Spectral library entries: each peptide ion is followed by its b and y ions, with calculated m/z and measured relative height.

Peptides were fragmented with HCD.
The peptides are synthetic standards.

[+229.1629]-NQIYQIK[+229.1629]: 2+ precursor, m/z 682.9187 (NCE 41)
344.213 / 54 [b(1)];
376.276 / 54 [y(1)];
472.272 / 100 [b(2)];
489.360 / 34 [y(2)];
585.356 / 50 [b(3)];
617.418 / 19 [y(3)];
748.419 / 34 [b(4)];
780.482 / 35 [y(4)];
876.478 / 36 [b(5)];
893.566 / 8 [y(5)];
989.562 / 8 [b(6)];
1021.624 / 4 [y(6)]

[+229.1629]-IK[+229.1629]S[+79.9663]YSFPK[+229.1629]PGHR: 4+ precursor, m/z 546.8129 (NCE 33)
175.119 / 100 [y(1)];
312.178 / 4 [y(2)];
343.254 / 9 [b(1)];
350.760 / 26 [b(2)^2];
434.259 / 7 [b(3)^2];
460.785 / 32 [y(6)^2];
466.252 / 16 [y(4)];
534.319 / 25 [y(7)^2];
559.307 / 5 [b(5)^2];
573.667 / 25 [b(8)^3];
577.835 / 19 [y(8)^2];
614.666 / 3 [y(11)^3];
625.025 / 4 [b(10)^3];
659.367 / 38 [y(9)^2];
670.711 / 30 [b(11)^3]

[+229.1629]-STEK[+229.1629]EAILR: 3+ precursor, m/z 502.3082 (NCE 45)
175.119 / 100 [y(1)];
288.203 / 8 [y(2)];
317.202 / 11 [b(1)];
401.287 / 5 [y(3)];
418.250 / 7 [b(2)];
452.779 / 21 [b(4)^2];
472.324 / 20 [y(4)];
479.816 / 5 [y(6)^2];
517.300 / 77 [b(5)^2];
544.337 / 3 [y(7)^2];
547.292 / 12 [b(3)];
552.819 / 52 [b(6)^2];
594.861 / 4 [y(8)^2];
601.367 / 7 [y(5)];
609.361 / 11 [b(7)^2];
1033.593 / 4 [b(5)]

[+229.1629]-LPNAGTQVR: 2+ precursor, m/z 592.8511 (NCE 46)
175.119 / 97 [y(1)];
274.187 / 17 [y(2)];
343.254 / 100 [b(1)];
402.246 / 10 [y(3)];
440.307 / 5 [b(2)];
503.294 / 6 [y(4)];
554.350 / 46 [b(3)];
560.315 / 16 [y(5)];
625.387 / 17 [b(4)];
631.352 / 19 [y(6)];
682.409 / 22 [b(5)];
745.395 / 22 [y(7)];
783.456 / 12 [b(6)];
842.448 / 86 [y(8)];
911.515 / 4 [b(7)]

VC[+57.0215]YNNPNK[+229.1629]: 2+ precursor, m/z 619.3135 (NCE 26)
260.106 / 24 [b(2)];
351.211 / 3 [y(4)^2];
376.276 / 4 [y(1)];
423.170 / 5 [b(3)];
489.764 / 5 [y(6)^2];
490.319 / 5 [y(2)];
537.213 / 4 [b(4)];
569.779 / 12 [y(7)^2];
587.371 / 100 [y(3)];
651.255 / 16 [b(5)];
701.414 / 16 [y(4)];
815.457 / 20 [y(5)];
978.521 / 22 [y(6)]

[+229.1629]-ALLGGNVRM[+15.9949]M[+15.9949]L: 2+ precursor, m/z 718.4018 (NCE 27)
279.137 / 13 [y(2)];
301.207 / 86 [b(1)];
414.291 / 100 [b(2)];
426.173 / 19 [y(3)];
505.819 / 33 [b(8)^2];
527.375 / 79 [b(3)];
579.337 / 17 [b(9)^2];
582.274 / 8 [y(4)];
584.397 / 18 [b(4)];
652.854 / 25 [b(10)^2];
755.461 / 9 [b(6)];
795.385 / 3 [y(6)];
852.407 / 5 [y(7)];
854.530 / 11 [b(7)];
909.428 / 27 [y(8)];
1010.631 / 5 [b(8)];
1022.512 / 16 [y(9)];
1135.596 / 9 [y(10)]

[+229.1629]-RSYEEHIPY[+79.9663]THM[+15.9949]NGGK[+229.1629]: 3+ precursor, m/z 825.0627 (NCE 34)
376.276 / 10 [y(1)];
386.271 / 11 [b(1)];
433.297 / 14 [y(2)];
444.732 / 13 [y(6)^2];
447.730 / 23 [b(5)^2];
490.319 / 38 [y(3)];
495.255 / 12 [y(7)^2];
516.259 / 100 [b(6)^2];
572.801 / 59 [b(7)^2];
604.362 / 58 [y(4)];
621.327 / 4 [b(8)^2];
636.367 / 3 [b(3)];
665.297 / 84 [y(9)^2];
721.839 / 8 [y(10)^2];
742.842 / 10 [b(9)^2];
751.397 / 22 [y(5)];
765.409 / 23 [b(4)];
793.366 / 48 [b(10)^2];
861.896 / 8 [b(11)^2];
888.456 / 6 [y(6)];
894.452 / 26 [b(5)];
989.504 / 4 [y(7)];
1031.511 / 36 [b(6)];
1144.595 / 59 [b(7)];
1329.586 / 6 [y(9)]

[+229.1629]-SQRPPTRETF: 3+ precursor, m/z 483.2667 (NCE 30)
166.086 / 18 [y(1)];
267.134 / 4 [y(2)];
301.185 / 100 [b(3)^2];
317.202 / 6 [b(1)];
424.219 / 29 [y(7)^2];
445.261 / 10 [b(2)];
448.761 / 4 [b(6)^2];
601.362 / 5 [b(3)];
653.325 / 3 [y(5)];
750.378 / 20 [y(6)];
847.431 / 53 [y(7)]

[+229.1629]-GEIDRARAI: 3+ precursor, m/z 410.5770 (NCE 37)
132.102 / 11 [y(1)];
203.139 / 5 [y(2)];
287.192 / 17 [b(1)];
293.693 / 31 [y(5)^2];
351.206 / 22 [y(6)^2];
359.240 / 7 [y(3)];
400.727 / 13 [b(5)^2];
407.748 / 14 [y(7)^2];
416.234 / 100 [b(2)];
430.277 / 25 [y(4)];
436.245 / 7 [b(6)^2];
529.318 / 17 [b(3)];
549.815 / 3 [b(8)^2];
586.378 / 1 [y(5)];
644.345 / 24 [b(4)];
871.484 / 1 [b(6)]

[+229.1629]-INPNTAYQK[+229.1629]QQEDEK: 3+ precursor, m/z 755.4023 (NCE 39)
147.113 / 28 [y(1)];
276.155 / 35 [y(2)];
343.254 / 46 [b(1)];
391.182 / 18 [y(3)];
457.297 / 100 [b(2)];
520.225 / 8 [y(4)];
554.350 / 4 [b(3)];
567.304 / 2 [y(7)^2];
648.284 / 5 [y(5)];
668.393 / 27 [b(4)];
712.865 / 6 [y(9)^2];
744.932 / 22 [b(9)^2];
748.383 / 3 [y(10)^2];
769.441 / 21 [b(5)];
776.342 / 3 [y(6)];
808.962 / 13 [b(10)^2];
840.478 / 32 [b(6)];
872.991 / 6 [b(11)^2];
904.455 / 4 [y(13)^2];
937.512 / 6 [b(12)^2];
995.026 / 11 [b(13)^2];
1003.541 / 8 [b(7)];
1059.547 / 3 [b(14)^2];
1131.600 / 5 [b(8)];
1133.600 / 7 [y(7)];
1261.659 / 3 [y(8)];
1424.722 / 4 [y(9)]

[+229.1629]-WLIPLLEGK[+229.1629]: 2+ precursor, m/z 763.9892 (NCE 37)
376.276 / 8 [y(1)];
416.250 / 43 [b(1)];
433.297 / 25 [y(2)];
443.284 / 2 [y(6)^2];
529.334 / 77 [b(2)];
562.340 / 14 [y(3)];
642.418 / 57 [b(3)];
675.424 / 12 [y(4)];
739.470 / 2 [b(4)];
788.508 / 5 [y(5)];
852.555 / 4 [b(5)];
885.561 / 100 [y(6)];
965.639 / 3 [b(6)];
998.645 / 15 [y(7)];
1094.681 / 3 [b(7)];
1111.729 / 9 [y(8)]

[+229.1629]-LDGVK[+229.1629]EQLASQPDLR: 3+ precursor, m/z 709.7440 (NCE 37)
175.119 / 15 [y(1)];
288.203 / 100 [y(2)];
343.254 / 6 [b(1)];
458.281 / 18 [b(2)];
486.318 / 5 [b(5)^2];
500.283 / 4 [y(4)];
515.303 / 3 [b(3)];
550.839 / 9 [b(6)^2];
614.371 / 5 [b(4)];
614.869 / 17 [b(7)^2];
628.341 / 1 [y(5)];
671.411 / 14 [b(8)^2];
706.929 / 15 [b(9)^2];
715.373 / 3 [y(6)];
750.445 / 11 [b(10)^2];
757.430 / 3 [y(11)^2];
786.410 / 6 [y(7)];
814.475 / 15 [b(11)^2];
835.475 / 14 [y(13)^2];
892.989 / 5 [y(14)^2];
899.495 / 4 [y(8)];
920.514 / 30 [b(13)^2];
977.057 / 4 [b(14)^2];
1027.553 / 3 [y(9)];
1156.596 / 2 [y(10)];
1228.730 / 1 [b(7)]